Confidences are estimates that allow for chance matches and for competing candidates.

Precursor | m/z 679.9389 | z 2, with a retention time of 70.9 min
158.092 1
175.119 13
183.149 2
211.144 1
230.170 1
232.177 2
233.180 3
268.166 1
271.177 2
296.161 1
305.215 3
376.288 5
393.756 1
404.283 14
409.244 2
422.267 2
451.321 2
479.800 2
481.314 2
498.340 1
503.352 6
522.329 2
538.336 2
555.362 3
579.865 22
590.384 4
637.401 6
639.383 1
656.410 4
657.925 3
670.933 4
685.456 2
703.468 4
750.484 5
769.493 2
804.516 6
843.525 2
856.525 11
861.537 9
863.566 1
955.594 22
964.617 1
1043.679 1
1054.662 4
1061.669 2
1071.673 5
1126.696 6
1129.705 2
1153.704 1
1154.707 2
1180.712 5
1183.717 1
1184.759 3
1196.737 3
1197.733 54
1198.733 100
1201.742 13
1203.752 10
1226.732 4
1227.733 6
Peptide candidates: {"(tmtpro)-VVSITGPLIR": "99%"}
Modified residues: a TMTpro tag on the N-terminus
Chemical formula: C56[13C]7H112N14[15N]2O16
Calculated monoisotopic mass: 1357.8618 Da
Explained intensity: 33%
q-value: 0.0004
Protein's organism: Mus musculus
Precursor neutral mass: 1357.863 Da
Termini: one end was not made by the enzyme
Fragment ions:
158.092 1 y1-NH3+
175.119 13 y1+
183.149 2 unknown
211.144 1 unknown
230.170 1 unknown
232.177 2 unknown
233.180 3 unknown
268.166 1 internal GPL
271.177 2 y2-NH3+
296.161 1 unknown
305.215 3 tag ion
376.288 5 a1+
393.756 1 unknown
404.283 14 b1+
409.244 2 unknown
422.267 2 unknown
451.321 2 unknown
479.800 2 unknown
481.314 2 y4-NH3+
498.340 1 y4+
503.352 6 b2+
522.329 2 unknown
538.336 2 y5-NH3+
555.362 3 y5+
579.865 22 unknown
590.384 4 b3+
637.401 6 unknown
639.383 1 y6-NH3+
656.410 4 y6+
657.925 3 unknown
670.933 4 p-H2O++
685.456 2 b4-H2O+
703.468 4 b4+
750.484 5 unknown
769.493 2 y7+
804.516 6 b5+
843.525 2 b6-H2O+
856.525 11 y8+
861.537 9 b6+
863.566 1 unknown
955.594 22 y9+
964.617 1 unknown
1043.679 1 a8+
1054.662 4 unknown
1061.669 2 unknown
1071.673 5 b8+
1126.696 6 unknown
1129.705 2 unknown
1153.704 1 unknown
1154.707 2 unknown
1180.712 5 unknown
1183.717 1 unknown
1184.759 3 b9+
1196.737 3 unknown
1197.733 54 unknown
1198.733 100 unknown
1201.742 13 unknown
1203.752 10 unknown
1226.732 4 unknown
1227.733 6 unknown

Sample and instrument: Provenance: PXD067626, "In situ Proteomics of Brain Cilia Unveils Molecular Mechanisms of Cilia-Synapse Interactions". Sampled organism(s): Mus musculus. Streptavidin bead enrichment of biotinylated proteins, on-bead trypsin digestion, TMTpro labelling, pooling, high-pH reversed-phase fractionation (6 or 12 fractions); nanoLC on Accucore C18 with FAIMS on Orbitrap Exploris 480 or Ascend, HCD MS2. The sample was digested using trypsin. Fragmented by HCD.